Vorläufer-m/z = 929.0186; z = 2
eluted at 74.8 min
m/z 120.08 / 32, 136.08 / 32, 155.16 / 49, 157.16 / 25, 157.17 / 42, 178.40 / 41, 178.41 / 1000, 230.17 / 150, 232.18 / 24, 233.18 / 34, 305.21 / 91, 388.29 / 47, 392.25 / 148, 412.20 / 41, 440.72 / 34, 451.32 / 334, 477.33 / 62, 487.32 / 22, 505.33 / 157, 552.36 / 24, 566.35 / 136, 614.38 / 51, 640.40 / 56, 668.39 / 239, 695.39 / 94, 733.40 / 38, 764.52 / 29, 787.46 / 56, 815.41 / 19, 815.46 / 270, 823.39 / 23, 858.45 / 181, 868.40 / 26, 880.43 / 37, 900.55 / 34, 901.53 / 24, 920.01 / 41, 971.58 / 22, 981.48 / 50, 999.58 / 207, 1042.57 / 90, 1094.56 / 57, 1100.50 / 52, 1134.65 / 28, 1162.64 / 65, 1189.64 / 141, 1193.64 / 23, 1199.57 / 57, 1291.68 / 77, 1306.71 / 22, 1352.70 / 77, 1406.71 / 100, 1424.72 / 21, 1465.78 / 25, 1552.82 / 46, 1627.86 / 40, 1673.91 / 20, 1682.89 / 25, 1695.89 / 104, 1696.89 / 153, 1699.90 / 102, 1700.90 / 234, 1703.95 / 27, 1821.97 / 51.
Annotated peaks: 451.32: y1+, 566.35: y2+, 695.39: y3+, 858.45: y4+, 1042.57: y6+, 1189.64: y7+, 1352.70: y8+, 1465.78: y9+, 733.40: y9++, 392.25: b1+, 505.33: b2+, 668.39: b3+, 815.46: b4+, 999.58: b6+, 1162.64: b7+, 1291.68: b8+, 1406.71: b9+, 487.32: b2-H2O+, 477.33: a2+, 640.40: a3+, 787.46: a4+, 971.58: a6+, 1134.65: a7+, 920.01: precursor-H2O++, 120.08: imm F, 136.08: imm Y, 305.21: whole tag
What it could be:
1) [TMTpro]-SLYFLAYEDK[TMTpro], probability 0.99
Mods: a TMTpro tag on the N-terminus and a TMTpro tag on K10
Monoisotopic mass: 1856.0217 Da
Precursor mass error: +0.5 ppm
Intensity explained: 50%
Bond coverage: 8 of 9
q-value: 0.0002
Protein's organism: Homo sapiens
Observed mass: 1856.023 Da
Cleavage: one end was not made by the enzyme

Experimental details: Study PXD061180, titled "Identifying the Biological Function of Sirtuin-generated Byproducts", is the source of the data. Biological source: Homo sapiens. Sample conditions: strain: HCT116; material: cell lysate; extract: soluble fraction after 48-58 °C heat gradient; multiplexed treatments: water control, O-acetyl-ADP-ribose, ADP-ribose, nicotinamide, NAD, AMP (1 mM each). Proteolytic enzyme: trypsin. Fragment spectra were generated by HCD and measured on Orbitrap Fusion Lumos.